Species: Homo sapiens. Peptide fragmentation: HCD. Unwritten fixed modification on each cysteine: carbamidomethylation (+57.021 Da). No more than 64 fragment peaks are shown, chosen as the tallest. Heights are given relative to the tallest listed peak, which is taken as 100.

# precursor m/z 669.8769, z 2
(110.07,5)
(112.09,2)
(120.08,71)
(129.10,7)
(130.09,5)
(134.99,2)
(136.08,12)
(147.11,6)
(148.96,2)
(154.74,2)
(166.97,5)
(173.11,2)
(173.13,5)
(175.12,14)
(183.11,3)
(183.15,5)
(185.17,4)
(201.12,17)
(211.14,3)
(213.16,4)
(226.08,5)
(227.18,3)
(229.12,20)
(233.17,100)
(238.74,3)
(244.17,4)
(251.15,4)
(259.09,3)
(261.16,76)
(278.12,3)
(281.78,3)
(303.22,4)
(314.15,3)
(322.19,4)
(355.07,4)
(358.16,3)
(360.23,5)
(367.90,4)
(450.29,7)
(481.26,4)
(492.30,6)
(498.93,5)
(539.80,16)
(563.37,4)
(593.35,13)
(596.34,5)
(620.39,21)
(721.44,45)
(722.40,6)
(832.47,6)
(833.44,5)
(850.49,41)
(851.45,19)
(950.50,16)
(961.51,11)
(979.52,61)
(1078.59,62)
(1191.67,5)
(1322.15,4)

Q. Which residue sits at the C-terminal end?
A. Lysine [K].

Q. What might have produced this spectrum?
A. FLVEETGLFRK [almost certain, 99%]

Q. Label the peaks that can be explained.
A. 147.11 (y1) | 303.22 (y2) | 450.29 (y3) | 563.37 (y4) | 620.39 (y5) | 721.44 (y6) | 850.49 (y7) | 979.52 (y8) | 1078.59 (y9) | 539.80 (y9++) | 1191.67 (y10) | 596.34 (y10++) | 261.16 (b2) | 360.23 (b3) | 129.10 (y1-H2O) | 130.09 (y1-NH3) | 832.47 (y7-H2O) | 833.44 (y7-NH3) | 961.51 (y8-H2O) | 481.26 (y8-H2O++) | 233.17 (a2) | 185.17 (int LV-CO) | 201.12 (int VE-CO) | 213.16 (int LV) | 229.12 (int VE) | 259.09 (int EE) | 358.16 (int VEE) | 112.09 (immonium R-NH3) | 120.08 (immonium F)

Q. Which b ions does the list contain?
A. b2 and b3.

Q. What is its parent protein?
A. Rho guanine nucleotide exchange factor 16 (ARHGEF16, Q5VV41), residues 509 to 519.

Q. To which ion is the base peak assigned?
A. You are looking at a2 at m/z 233.17, which corresponds to the first 2 residues (FL), charge 1+, minus CO.

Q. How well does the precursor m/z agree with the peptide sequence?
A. A theoretical m/z of 669.8744 puts the error at +3.7 ppm.